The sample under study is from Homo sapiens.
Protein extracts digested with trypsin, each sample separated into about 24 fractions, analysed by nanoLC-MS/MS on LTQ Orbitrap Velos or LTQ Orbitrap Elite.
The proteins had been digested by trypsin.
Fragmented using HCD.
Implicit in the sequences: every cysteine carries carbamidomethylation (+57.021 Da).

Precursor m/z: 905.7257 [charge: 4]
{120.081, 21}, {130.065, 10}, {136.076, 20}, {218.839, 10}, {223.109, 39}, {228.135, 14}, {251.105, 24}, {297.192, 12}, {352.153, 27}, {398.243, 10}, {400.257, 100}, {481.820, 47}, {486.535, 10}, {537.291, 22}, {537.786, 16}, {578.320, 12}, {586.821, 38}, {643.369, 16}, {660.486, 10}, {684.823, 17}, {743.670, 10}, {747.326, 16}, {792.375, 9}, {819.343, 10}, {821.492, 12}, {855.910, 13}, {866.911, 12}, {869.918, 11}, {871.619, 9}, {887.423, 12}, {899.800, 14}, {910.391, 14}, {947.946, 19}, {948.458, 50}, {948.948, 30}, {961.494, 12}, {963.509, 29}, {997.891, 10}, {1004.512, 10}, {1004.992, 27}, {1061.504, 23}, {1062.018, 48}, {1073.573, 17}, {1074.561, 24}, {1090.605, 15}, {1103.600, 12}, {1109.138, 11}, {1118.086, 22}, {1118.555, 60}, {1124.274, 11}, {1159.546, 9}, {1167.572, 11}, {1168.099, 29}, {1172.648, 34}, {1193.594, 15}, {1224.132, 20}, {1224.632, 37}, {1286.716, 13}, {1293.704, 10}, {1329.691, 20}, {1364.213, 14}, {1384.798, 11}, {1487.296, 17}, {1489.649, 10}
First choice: SYTPAKPSQLVIVINIYSSEHDN(+0.98)VSFITDPGVK (confidence 85%); else something else (confidence 15%)
Calculated mass: 3618.8457 Da | Backbone bonds with an ion: 12 of 32 | Protein match: Heat shock 70 kDa protein 12A (HSPA12A, O43301) | Location: 587-619 | Organism: Homo sapiens | Neutral mass: 3618.874 Da
Peaks accounted for: imm(F) = 120.081 | imm(Y) = 136.076 | a2+ = 223.109 | internal-IN = 228.135 | b2+ = 251.105 | b3+ = 352.153 | internal-TPAK = 398.243 | y4+ = 400.257 | b10++ = 537.291 | b11-NH3++ = 578.320 | b11++ = 586.821 | b12++ = 643.369 | y16++ = 866.911 | y17++ = 948.458 | y9+ = 963.509 | y18++ = 1004.992 | y19++ = 1062.018 | b10+ = 1073.573 | y20++ = 1118.555 | y21++ = 1168.099 | b11+ = 1172.648 | y22++ = 1224.632 | b25-NH3++ = 1364.213 | b13+ = 1384.798